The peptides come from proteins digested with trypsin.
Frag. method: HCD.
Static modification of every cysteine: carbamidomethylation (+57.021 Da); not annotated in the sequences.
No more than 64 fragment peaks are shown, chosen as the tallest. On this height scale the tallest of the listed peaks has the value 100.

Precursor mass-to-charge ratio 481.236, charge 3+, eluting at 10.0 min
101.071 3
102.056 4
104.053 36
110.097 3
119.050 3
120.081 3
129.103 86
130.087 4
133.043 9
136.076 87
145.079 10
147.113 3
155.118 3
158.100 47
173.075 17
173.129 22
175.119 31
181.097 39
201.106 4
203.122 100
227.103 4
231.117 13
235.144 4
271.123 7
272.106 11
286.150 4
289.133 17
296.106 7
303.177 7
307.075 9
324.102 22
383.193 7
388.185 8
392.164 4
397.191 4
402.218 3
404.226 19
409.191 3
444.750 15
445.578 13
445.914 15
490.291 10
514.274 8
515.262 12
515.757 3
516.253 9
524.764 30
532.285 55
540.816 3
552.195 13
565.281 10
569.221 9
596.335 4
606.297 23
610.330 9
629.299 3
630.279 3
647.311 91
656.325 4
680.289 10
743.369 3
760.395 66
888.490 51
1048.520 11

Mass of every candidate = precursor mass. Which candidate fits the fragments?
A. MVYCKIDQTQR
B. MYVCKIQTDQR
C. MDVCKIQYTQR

Final answer: A, MVYCKIDQTQR. A count of matched b and y ions gives 12 for A, 8 for B and 3 for C.

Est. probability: 0.99
Labelled peaks: y1 (175.119), y2 (303.177), y3 (404.226), y4 (532.285), y5 (647.311), y6 (760.395), y7 (888.490), y7^2 (444.750), y8 (1048.520), y8^2 (524.764), y9^2 (606.297), b2 (231.117), y2-NH3 (286.150), y4-H2O (514.274), y4-NH3 (515.262), y5-H2O (629.299), y5-NH3 (630.279), y6-NH3 (743.369), y8-H2O^2 (515.757), y8-NH3^2 (516.253), a2 (203.122), int CK (289.133), int YC-CO (296.106), int YC (324.102), int CKI (402.218), int YCKI (565.281), immonium Q (101.071), immonium M (104.053), immonium C(cam) (133.043), immonium Y (136.076)